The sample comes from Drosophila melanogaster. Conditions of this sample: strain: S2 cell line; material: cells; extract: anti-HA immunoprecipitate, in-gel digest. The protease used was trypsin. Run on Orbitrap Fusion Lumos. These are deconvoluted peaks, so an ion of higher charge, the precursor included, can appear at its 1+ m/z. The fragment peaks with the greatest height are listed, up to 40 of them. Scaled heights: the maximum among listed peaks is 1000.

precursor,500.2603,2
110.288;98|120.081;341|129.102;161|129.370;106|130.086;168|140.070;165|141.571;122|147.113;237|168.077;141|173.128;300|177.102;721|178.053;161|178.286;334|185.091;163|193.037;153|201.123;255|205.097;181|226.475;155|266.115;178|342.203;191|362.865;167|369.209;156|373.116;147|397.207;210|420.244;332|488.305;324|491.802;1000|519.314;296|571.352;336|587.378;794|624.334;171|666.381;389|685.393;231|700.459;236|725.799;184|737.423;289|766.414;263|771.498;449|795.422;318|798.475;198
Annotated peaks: y1 +K = 147.113 | y4 +SSV = 420.244 | y5 +V = 519.314 | y6 +F = 666.381 | y7 +E = 795.422 | b2 +GF = 205.097 | y1-H2O = 129.102 | y1-NH3 = 130.086 | a2 = 177.102 | imm. F = 120.081
Match: GFEFVSSVK
Match confidence: 0.99
Elemental formula: C47H70N10O14; Calculated mass: 998.5073 Da; Bond coverage: 5 of 8; Organism: Drosophila melanogaster; Measured neutral mass: 998.506 Da; Order not fixed by the main ion series: G1-F2, S6-V8